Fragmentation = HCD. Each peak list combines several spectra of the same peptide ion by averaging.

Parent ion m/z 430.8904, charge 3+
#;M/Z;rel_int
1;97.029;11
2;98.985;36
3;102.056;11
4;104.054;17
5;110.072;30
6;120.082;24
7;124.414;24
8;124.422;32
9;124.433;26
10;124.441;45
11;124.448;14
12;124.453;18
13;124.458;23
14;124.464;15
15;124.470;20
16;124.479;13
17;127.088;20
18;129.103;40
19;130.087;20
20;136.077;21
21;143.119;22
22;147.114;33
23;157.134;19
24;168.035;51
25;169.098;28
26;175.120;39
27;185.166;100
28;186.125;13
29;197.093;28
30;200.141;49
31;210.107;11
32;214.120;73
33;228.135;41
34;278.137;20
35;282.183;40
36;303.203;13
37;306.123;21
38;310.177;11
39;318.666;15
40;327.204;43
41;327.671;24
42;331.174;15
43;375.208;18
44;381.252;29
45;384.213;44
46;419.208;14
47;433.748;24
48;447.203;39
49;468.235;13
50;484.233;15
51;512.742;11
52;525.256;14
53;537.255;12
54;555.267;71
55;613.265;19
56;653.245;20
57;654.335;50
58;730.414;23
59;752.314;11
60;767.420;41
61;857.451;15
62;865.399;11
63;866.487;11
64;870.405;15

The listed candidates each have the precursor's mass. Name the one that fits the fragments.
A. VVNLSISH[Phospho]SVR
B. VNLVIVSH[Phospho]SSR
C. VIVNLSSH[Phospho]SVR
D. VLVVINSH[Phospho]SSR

Candidate B. Ion matches (b and y): 2 for A, 6 for B, 3 for C and 2 for D.

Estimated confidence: firm, 99%
Labelled peaks: b2 214.120; b3 327.204; y1 175.120; imm. H 110.072; b2-NH3 197.093; y5 653.245; y3-H2O 331.174; a2 186.125; b3-NH3 310.177; y7 865.399; y6 752.314